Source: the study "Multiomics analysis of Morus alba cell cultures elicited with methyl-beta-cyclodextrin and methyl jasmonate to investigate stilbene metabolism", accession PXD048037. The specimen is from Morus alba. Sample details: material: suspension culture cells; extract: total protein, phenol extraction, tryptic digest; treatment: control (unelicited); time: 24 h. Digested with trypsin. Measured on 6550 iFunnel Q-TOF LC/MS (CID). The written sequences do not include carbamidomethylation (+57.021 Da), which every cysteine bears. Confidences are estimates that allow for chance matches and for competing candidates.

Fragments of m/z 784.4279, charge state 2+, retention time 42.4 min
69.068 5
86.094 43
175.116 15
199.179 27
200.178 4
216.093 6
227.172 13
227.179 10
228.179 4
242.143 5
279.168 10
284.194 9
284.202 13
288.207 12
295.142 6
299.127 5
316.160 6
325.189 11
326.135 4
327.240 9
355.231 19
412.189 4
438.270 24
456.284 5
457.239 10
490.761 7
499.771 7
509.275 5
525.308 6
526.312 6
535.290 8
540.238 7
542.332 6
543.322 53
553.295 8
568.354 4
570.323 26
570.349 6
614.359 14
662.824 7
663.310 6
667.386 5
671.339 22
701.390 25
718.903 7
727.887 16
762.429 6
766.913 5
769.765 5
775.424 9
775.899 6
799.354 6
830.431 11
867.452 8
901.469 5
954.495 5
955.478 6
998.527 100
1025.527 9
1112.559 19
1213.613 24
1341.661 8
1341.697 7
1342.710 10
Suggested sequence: IIGATNPAESAPGTIR
Conf.: confident
Alternative assignments: none found
Modified residues: none
Chemical formula: C67H114N20O23
Monoisotopic mass: 1566.8366 Da
Error: +3.0 ppm
Cleavages seen: 13 of 15
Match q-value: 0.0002
Fragment annotation:
69.068 5 unassigned
86.094 43 imm. L/I
175.116 15 y1
199.179 27 a2
200.178 4 unassigned
216.093 6 unassigned
227.172 13 unassigned
227.179 10 b2
228.179 4 unassigned
242.143 5 unassigned
279.168 10 unassigned
284.194 9 b3
284.202 13 unassigned
288.207 12 y2
295.142 6 unassigned
299.127 5 unassigned
316.160 6 unassigned
325.189 11 unassigned
326.135 4 unassigned
327.240 9 a4
355.231 19 b4
412.189 4 unassigned
438.270 24 b5-H2O
456.284 5 b5
457.239 10 unassigned
490.761 7 y10-H2O 2+
499.771 7 y10 2+
509.275 5 unassigned
525.308 6 y5-H2O
526.312 6 unassigned
535.290 8 unassigned
540.238 7 unassigned
542.332 6 unassigned
543.322 53 y5
553.295 8 b6-NH3
568.354 4 unassigned
570.323 26 b6
570.349 6 unassigned
614.359 14 y6
662.824 7 y14-NH3 2+
663.310 6 unassigned
667.386 5 b7
671.339 22 y14 2+
701.390 25 y7
718.903 7 unassigned
727.887 16 y15 2+
762.429 6 unassigned
766.913 5 unassigned
769.765 5 unassigned
775.424 9 p-H2O 2+
775.899 6 p-NH3 2+
799.354 6 unassigned
830.431 11 y8
867.452 8 b9
901.469 5 y9
954.495 5 b10
955.478 6 unassigned
998.527 100 y10
1025.527 9 b11
1112.559 19 y11
1213.613 24 y12
1341.661 8 y14
1341.697 7 unassigned
1342.710 10 unassigned